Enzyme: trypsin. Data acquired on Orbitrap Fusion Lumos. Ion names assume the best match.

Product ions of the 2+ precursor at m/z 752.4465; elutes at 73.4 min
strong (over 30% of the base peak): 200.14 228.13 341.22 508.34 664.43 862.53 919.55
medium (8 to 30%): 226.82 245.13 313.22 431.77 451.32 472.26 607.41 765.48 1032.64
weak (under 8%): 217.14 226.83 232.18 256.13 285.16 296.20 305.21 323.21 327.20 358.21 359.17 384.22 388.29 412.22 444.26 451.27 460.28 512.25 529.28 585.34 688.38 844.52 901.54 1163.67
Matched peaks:
451.32  y1
508.34  y2
607.41  y3
664.43  y4
765.48  y5
862.53  y6
431.77  y6²⁺
919.55  y7
460.28  y7²⁺
1032.64  y8
1163.67  y9
228.13  b2
341.22  b3
472.26  b4
585.34  b5
844.52  y6-H2O
901.54  y7-H2O
451.27  y7-H2O²⁺
323.21  b3-H2O
200.14  a2
313.22  a3
444.26  a4
217.14  int LM-CO
245.13  int LM
256.13  int GPT
358.21  int ILM
412.22  int PTGVG
305.21  intact tag
First choice: NILMIGPTGVGK(tmtpro) (secure)
Molecular formula: C61[13C]7H119N15[15N]2O18S
Mass error: -2.0 ppm
Explained intensity: 92%
Backbone bonds with an ion: 10 of 11